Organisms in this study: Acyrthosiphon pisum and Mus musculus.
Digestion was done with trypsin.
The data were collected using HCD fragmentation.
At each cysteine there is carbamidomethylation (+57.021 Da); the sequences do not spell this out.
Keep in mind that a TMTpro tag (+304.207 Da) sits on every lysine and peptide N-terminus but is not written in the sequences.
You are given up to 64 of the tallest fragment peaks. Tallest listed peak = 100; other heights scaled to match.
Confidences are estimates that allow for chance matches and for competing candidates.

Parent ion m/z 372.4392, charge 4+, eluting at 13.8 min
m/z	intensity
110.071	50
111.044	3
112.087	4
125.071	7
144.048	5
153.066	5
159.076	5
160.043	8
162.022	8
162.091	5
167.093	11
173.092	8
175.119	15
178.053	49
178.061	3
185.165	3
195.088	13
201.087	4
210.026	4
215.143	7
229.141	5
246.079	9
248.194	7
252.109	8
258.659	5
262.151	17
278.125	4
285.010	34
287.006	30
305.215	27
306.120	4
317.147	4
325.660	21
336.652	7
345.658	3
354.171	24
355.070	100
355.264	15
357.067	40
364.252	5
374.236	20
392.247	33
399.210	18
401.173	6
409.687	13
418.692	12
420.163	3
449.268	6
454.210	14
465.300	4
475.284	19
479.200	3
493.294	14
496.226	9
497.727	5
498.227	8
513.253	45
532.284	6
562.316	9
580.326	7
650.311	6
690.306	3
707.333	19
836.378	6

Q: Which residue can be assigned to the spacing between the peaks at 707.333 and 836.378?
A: That is a gap of 129.045, so it matches glutamate (E) (residue mass 129.043).

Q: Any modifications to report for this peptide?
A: Negative.

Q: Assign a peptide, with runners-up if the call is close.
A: STSAEGHNHSR
Est. probability: 99%
Other possibilities: -

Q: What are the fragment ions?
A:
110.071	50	immonium H
111.044	3	n/a
112.087	4	immonium R-NH3
125.071	7	n/a
144.048	5	n/a
153.066	5	n/a
159.076	5	internal-SA
160.043	8	n/a
162.022	8	n/a
162.091	5	n/a
167.093	11	internal-GH-CO
173.092	8	internal-AE-CO
175.119	15	y1
178.053	49	n/a
178.061	3	n/a
185.165	3	n/a
195.088	13	internal-GH
201.087	4	internal-AE
210.026	4	n/a
215.143	7	n/a
229.141	5	n/a
246.079	9	n/a
248.194	7	n/a
252.109	8	internal-HN
258.659	5	n/a
262.151	17	y2
278.125	4	n/a
285.010	34	n/a
287.006	30	n/a
305.215	27	cleaved tag
306.120	4	n/a
317.147	4	y5-NH3^2+
325.660	21	y5^2+
336.652	7	n/a
345.658	3	y6-NH3^2+
354.171	24	y6^2+
355.070	100	n/a
355.264	15	n/a
357.067	40	n/a
364.252	5	a1
374.236	20	n/a
392.247	33	b1
399.210	18	y3
401.173	6	n/a
409.687	13	y7-H2O^2+
418.692	12	y7^2+
420.163	3	n/a
449.268	6	n/a
454.210	14	y8^2+
465.300	4	a2
475.284	19	b2-H2O
479.200	3	n/a
493.294	14	b2
496.226	9	y4-NH3
497.727	5	y9^2+
498.227	8	n/a
513.253	45	y4
532.284	6	n/a
562.316	9	b3-H2O
580.326	7	b3
650.311	6	y5
690.306	3	y6-NH3
707.333	19	y6
836.378	6	y7

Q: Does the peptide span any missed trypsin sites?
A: None.

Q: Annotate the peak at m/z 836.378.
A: For m/z 836.378, the assignment is y7: the last 7 residues (EGHNHSR), charge 1+.

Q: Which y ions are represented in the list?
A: y1, y2, y3, y4, y5, y6, y7, y8 and y9.

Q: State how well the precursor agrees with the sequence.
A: The calculated m/z comes out at 372.4384, for an error of +2.1 ppm.